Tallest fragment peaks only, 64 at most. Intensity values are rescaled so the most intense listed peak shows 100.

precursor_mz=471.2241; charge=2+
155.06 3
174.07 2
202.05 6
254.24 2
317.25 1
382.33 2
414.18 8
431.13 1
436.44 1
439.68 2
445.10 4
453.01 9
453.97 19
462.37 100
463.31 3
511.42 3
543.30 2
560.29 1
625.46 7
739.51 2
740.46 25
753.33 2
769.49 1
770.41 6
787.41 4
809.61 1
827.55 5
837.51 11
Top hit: NSDNEQVK[Label:13C(6)15N(2)] (0.99)
PTMs: a heavy SILAC label on K8 | Formula: C30[13C]6H60N10[15N]2O17 | Calculated mass: 940.4341 Da | Precursor error: -0.5 ppm | Observed mass: 940.434 Da
Peak identities: y_1 = 155.06; y_2 = 254.24; y_3 = 382.33; y_4 = 511.42; y_5 = 625.46; y_6 = 740.46; y_7 = 827.55; b_2 = 202.05; b_5 = 560.29; b_7 = 787.41; b_4-17 = 414.18; b_7-17 = 770.41; a_2 = 174.07; prec-18^2 = 462.37

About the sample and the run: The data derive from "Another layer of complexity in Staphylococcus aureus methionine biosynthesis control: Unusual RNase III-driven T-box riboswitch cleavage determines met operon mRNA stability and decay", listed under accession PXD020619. Sampled organism(s): Staphylococcus aureus subsp. aureus str. Newman. The protein sample was treated with trypsin for digestion. The fragmentation method was CID. The fragment scans are low resolution (about ±0.5 m/z).